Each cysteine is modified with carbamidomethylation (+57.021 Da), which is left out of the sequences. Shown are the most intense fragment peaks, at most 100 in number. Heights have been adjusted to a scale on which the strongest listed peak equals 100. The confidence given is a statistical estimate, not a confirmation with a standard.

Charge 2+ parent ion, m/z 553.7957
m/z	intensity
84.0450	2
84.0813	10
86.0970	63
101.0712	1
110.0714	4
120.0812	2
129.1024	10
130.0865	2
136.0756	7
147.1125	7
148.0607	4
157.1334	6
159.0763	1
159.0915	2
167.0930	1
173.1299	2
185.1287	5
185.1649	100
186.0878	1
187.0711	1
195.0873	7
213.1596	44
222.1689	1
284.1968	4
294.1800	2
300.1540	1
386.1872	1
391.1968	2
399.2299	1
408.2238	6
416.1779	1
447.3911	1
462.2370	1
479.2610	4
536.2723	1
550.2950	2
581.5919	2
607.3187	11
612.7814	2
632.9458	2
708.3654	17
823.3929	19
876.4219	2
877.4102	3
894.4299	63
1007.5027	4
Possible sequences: {"VLADTGAANFK": "99%"}
Modifications: none
Monoisotopic mass: 1105.5768 Da
Precursor mass error: +0.1 ppm
Protein: Elongation factor Tu (NEMVEDRAFT_v1g229673, A7S8T2)
Residues: 38-48
Protein's organism: Nematostella vectensis
Peaks accounted for: 84.0813: imm K-NH3, 86.0970: imm L/I, 120.0812: imm F, 129.1024: y(1)-H2O+, 130.0865: y(1)-NH3+, 147.1125: y(1)+, 157.1334: int. LA-CO, 159.0763: int. TG, 185.1287: int. LA, 185.1649: a(2)+, 186.0878: int. AN, 187.0711: int. AD, 213.1596: b(2)+, 284.1968: b(3)+, 294.1800: y(2)+, 300.1540: int. LAD, 391.1968: y(3)-NH3+, 408.2238: y(3)+, 462.2370: y(4)-NH3+, 479.2610: y(4)+, 550.2950: y(5)+, 607.3187: y(6)+, 708.3654: y(7)+, 823.3929: y(8)+, 876.4219: y(9)-H2O+, 877.4102: y(9)-NH3+, 894.4299: y(9)+

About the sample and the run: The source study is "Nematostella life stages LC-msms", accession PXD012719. Species: Nematostella vectensis. Proteins were digested with trypsin. MS/MS acquired on Q Exactive. The peak lists were processed by MaxQuant, which moves fragments of known charge to their 1+ m/z.